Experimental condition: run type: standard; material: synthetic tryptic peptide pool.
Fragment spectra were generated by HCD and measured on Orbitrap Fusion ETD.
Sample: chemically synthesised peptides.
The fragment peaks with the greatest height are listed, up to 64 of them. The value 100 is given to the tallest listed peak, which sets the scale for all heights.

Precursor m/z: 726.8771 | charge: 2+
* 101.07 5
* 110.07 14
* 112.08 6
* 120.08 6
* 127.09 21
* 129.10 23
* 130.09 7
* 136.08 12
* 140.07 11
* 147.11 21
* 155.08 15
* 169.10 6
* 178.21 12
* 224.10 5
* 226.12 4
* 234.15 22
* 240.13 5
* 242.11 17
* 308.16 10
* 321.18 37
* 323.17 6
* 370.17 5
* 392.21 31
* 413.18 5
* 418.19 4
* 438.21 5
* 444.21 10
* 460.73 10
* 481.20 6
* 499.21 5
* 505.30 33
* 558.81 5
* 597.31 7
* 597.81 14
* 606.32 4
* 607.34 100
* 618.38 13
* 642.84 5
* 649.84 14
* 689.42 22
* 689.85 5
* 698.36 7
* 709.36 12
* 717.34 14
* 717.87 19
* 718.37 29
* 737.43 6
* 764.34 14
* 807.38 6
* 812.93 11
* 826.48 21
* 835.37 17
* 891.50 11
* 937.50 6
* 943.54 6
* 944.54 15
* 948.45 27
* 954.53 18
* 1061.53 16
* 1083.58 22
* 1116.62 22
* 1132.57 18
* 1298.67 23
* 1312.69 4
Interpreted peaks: {"y(1) +K": 147.11, "y(2) +S": 234.15, "y(3) +S": 321.18, "y(4) +A": 392.21, "y(5) +L": 505.30, "y(6) +I": 618.38, "y(7) +A": 689.42, "y(8) +H": 826.48, "y(9) +Q": 954.53, "y(10) +E": 1083.58, "y(11)++ +Q": 606.32, "y(12) +S": 1298.67, "y(12)++": 649.84, "y(13)++ +P": 698.36, "b(2) +GP": 155.08, "b(3) +S": 242.11, "b(4) +Q": 370.17, "b(5) +E": 499.21, "b(7) +QH": 764.34, "b(8) +A": 835.37, "b(8)++": 418.19, "b(9) +I": 948.45, "b(10) +L": 1061.53, "b(11) +A": 1132.57, "y(1)-H2O": 129.10, "y(1)-NH3": 130.09, "y(9)-NH3": 937.50, "y(11)-H2O++": 597.31, "y(11)-NH3++": 597.81, "y(13)-NH3++": 689.85, "b(3)-H2O": 224.10, "b(5)-H2O": 481.20, "a(2)": 127.09, "a(8)": 807.38, "p-H2O++": 717.87, "p-NH3++": 718.37, "Imm-Q": 101.07, "Imm-H": 110.07}
Top hit: GPSQEQHAILASSK [0.99]
Calculated mass: 1451.7369 Da
Mass error: +1.9 ppm
Backbone bonds with an ion: 13 of 13
Observed mass: 1451.740 Da
Termini: one end was not made by the enzyme
Residues the ladder does not order: none